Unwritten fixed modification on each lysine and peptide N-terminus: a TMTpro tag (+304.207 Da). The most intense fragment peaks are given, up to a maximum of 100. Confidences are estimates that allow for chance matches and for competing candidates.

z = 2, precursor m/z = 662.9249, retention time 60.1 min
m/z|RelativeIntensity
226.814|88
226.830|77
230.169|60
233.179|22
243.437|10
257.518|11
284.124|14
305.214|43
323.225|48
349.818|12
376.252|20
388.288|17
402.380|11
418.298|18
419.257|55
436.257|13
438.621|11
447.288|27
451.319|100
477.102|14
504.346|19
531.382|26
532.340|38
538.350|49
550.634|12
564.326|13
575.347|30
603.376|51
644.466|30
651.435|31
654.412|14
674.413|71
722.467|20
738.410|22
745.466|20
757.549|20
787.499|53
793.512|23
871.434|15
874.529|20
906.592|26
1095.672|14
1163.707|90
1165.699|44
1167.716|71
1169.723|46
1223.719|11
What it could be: {"NLAALSK": 0.99}
PTMs: only the fixed ones
Molecular formula: C47[13C]14H107N11[15N]4O16
Monoisotopic mass: 1323.8371 Da
Intensity explained: 39%
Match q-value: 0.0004
Source protein: Protein-P-II uridylyltransferase (glnD, Q6MLQ2)
Position in protein: 669-675
Species: Bdellovibrio bacteriovorus
Residues the ladder does not order: none
Annotated peaks: 305.214 intact tag, 419.257 b1, 451.319 y1, 504.346 a2, 532.340 b2, 538.350 y2, 603.376 b3, 651.435 y3, 654.412 precursor-NH3^2+, 674.413 b4, 722.467 y4, 787.499 b5, 793.512 y5, 874.529 b6, 906.592 y6

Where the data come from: Taxonomy: Bdellovibrio bacteriovorus HD100. Sample conditions: strain: HD100 and K-12 MG1655; material: cell pellet; genotype: wild type; medium: Ca/HEPES buffer. The peptides come from proteins digested with trypsin. For these measurements the instrument was Orbitrap Fusion Lumos.